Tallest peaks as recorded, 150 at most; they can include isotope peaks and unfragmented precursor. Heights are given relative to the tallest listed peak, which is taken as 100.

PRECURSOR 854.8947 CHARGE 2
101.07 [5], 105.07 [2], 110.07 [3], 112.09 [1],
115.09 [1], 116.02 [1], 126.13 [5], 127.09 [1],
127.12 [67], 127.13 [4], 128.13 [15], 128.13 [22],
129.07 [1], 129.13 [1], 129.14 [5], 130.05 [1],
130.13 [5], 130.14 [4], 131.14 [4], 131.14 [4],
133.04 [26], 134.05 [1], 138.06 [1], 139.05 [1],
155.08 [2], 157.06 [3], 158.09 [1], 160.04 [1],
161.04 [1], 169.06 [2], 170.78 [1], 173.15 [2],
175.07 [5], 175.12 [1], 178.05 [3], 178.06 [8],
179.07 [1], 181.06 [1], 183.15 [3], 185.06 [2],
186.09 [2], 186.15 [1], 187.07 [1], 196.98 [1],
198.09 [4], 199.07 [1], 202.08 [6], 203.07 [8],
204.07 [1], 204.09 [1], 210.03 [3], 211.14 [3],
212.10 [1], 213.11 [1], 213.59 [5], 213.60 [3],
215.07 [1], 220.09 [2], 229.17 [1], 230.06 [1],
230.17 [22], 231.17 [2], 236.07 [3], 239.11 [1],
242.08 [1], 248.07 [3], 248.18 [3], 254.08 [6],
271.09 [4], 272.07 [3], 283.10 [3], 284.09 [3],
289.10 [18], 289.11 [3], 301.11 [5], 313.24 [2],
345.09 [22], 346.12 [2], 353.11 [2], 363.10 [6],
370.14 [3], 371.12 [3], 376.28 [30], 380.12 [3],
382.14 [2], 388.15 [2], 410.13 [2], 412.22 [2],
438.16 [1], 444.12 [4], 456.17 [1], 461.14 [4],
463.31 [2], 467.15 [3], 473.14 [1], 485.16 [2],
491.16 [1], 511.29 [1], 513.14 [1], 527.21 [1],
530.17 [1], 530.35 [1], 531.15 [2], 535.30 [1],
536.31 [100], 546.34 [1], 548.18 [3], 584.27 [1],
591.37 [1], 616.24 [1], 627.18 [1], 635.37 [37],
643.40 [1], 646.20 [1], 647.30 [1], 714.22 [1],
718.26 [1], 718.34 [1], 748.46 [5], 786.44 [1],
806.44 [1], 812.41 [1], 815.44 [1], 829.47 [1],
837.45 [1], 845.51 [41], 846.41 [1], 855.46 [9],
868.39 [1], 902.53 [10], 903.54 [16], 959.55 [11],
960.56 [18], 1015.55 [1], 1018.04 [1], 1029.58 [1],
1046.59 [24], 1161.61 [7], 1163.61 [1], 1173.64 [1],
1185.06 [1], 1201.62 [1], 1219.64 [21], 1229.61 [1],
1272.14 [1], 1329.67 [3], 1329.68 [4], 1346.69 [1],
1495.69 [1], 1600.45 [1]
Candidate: DSC[Carbamidomethyl]QGDSGGPLVC[Carbamidomethyl]K[TMT6plex]
Match probability: 0.99
Mods: carbamidomethylation on C3, carbamidomethylation on C13 and a TMT 6/10/11-plex tag on K14
Monoisotopic mass: 1707.7759 Da
Precursor error: -0.6 ppm
Neutral mass: 1707.775 Da
Order taken from the database: D1-S2
Assigned peaks: 376.28 = y1+ +K[TMT6plex], 536.31 = y2+ +C[Carbamidomethyl], 635.37 = y3+ +V, 748.46 = y4+ +L, 845.51 = y5+ +P, 902.53 = y6+ +G, 959.55 = y7+ +G, 1046.59 = y8+ +S, 1161.61 = y9+ +D, 1346.69 = y11+ +QG, 203.07 = b2+ +DS, 363.10 = b3+ +C[Carbamidomethyl], 491.16 = b4+ +Q, 548.18 = b5+ +G, 1329.67 = y11-NH3+, 185.06 = b2-H2O+, 345.09 = b3-H2O+, 473.14 = b4-H2O+, 530.17 = b5-H2O+, 531.15 = b5-NH3+, 175.07 = a2+, 127.09 = GP-CO internal, 155.08 = GP internal, 158.09 = QG-CO internal, 183.15 = PL-CO internal, 186.09 = QG internal, 202.08 = SGG internal, 211.14 = PL internal, 212.10 = GGP internal, 230.06 = SC[Carbamidomethyl]-H2O internal, 248.07 = SC[Carbamidomethyl] internal, 289.10 = C[Carbamidomethyl]Q internal, 301.11 = QGD internal, 346.12 = C[Carbamidomethyl]QG internal, 388.15 = QGDS internal, 461.14 = C[Carbamidomethyl]QGD internal, 101.07 = Q immonium, 133.04 = C(cam) immonium, 230.17 = intact tag, 126.13 = reporter, 127.12 = reporter, 127.13 = reporter, 128.13 = reporter, 128.13 = reporter, 129.13 = reporter, 129.14 = reporter, 130.13 = reporter, 130.14 = reporter, 131.14 = reporter, 131.14 = reporter, 134.05 = C(cam) immonium isotope, 204.07 = b2+ isotope, 213.11 = GGP internal isotope, 231.17 = intact tag isotope

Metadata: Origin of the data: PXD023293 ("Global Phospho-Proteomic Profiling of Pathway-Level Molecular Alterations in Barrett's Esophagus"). Derived from Homo sapiens. The sample: material: esophageal biopsy; multiplexed: Barrett's esophagus, paired adjacent normal and non-Barrett's control biopsies. Protein digestion was performed with trypsin. The data come from Q Exactive HF-X. Fragment m/z values are singly charged equivalents where a charge could be assigned, and as recorded otherwise.